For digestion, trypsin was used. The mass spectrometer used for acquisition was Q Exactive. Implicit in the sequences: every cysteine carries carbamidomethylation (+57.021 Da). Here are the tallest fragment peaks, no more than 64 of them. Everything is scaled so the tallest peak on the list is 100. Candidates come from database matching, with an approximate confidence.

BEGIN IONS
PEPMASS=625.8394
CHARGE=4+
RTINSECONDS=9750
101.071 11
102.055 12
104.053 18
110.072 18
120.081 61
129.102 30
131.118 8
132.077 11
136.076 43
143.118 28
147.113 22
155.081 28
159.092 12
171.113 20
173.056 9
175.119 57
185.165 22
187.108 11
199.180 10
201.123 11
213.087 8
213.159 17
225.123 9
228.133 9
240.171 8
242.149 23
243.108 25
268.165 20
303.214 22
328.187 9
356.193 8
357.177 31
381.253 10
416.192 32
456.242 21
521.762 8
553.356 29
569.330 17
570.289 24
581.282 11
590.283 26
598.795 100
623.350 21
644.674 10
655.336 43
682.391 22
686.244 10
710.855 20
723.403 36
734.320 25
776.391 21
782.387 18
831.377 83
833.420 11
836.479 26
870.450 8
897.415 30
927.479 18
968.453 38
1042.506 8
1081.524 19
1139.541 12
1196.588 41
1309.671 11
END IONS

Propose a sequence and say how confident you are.
1. LQDVLPGIINQLGPDNMEHLKR (99%)

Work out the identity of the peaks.
101.071 is immonium Q, 102.055 is immonium E, 104.053 is immonium M, 110.072 is immonium H, 143.118 is internal GI-CO, 155.081 is internal PG, 171.113 is internal GI, 175.119 is y1, 185.165 is internal VL-CO, 213.087 is internal PD, 213.159 is internal VL, 225.123 is b2-NH3, 228.133 is internal IN, 242.149 is b2, 243.108 is internal NQ, 268.165 is internal LPG, 303.214 is y2, 328.187 is internal DVL, 356.193 is internal INQ, 357.177 is b3, 456.242 is b4, 521.762 is y8(2+), 553.356 is y4, 569.330 is b5, 570.289 is y9(2+), 590.283 is y10-NH3(2+), 598.795 is y10(2+), 623.350 is internal PGIINQ, 644.674 is y17(3+), 655.336 is y11(2+), 682.391 is y5, 710.855 is y12-NH3(2+), 723.403 is b7, 776.391 is y13(2+), 836.479 is b8, 927.479 is y7, 1042.506 is y8, 1196.588 is y10, 1309.671 is y11